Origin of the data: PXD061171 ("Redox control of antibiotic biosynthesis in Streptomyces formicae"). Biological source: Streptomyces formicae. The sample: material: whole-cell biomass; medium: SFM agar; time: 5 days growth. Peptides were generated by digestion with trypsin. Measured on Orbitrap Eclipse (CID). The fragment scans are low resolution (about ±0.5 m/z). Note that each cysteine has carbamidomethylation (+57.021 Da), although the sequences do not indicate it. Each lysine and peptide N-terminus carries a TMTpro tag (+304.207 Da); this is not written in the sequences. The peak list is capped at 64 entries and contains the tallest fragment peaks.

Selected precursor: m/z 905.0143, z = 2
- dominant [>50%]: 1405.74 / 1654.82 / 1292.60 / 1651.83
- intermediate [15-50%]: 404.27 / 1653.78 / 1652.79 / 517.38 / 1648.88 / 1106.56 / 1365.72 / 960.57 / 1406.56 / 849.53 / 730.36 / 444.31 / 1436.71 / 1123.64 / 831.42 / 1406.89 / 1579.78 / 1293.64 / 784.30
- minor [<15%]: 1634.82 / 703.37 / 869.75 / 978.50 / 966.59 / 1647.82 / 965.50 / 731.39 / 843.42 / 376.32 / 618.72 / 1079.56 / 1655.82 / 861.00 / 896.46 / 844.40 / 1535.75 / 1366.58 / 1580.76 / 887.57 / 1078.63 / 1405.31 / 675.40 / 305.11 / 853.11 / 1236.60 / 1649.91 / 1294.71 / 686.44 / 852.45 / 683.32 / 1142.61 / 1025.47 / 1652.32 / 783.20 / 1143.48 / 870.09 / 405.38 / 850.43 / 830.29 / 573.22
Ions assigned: y4 (444.31), y5 (573.22), y6 (686.44), y7 (849.53), y8 (978.50), y9 (1106.56), y10 (1292.60), y11 (1405.74), b1 (404.27), b2 (517.38), b5 (960.57), b6 (1123.64), b7 (1236.60), b8 (1365.72), b9 (1436.71), b10 (1535.75), b11 (1634.82), a1 (376.32), a3 (675.40), b3 or y11++ (703.37), b4 or y7-H2O (831.42), b1 isotope (405.38), y7 isotope (850.43), y10 isotope (1293.64), b8 isotope (1366.58), y11 isotope (1406.56)
Call: VIWQEYLEAVVR (0.99)
PTMs: only the fixed ones | Molecular formula: C79[13C]7H134N18[15N]2O22 | Intensity explained: 51% | Bond coverage: 11 of 11 | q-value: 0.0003 | From protein: ATPase dynein-related AAA domain-containing protein (KY5_4894, A0A291QE66)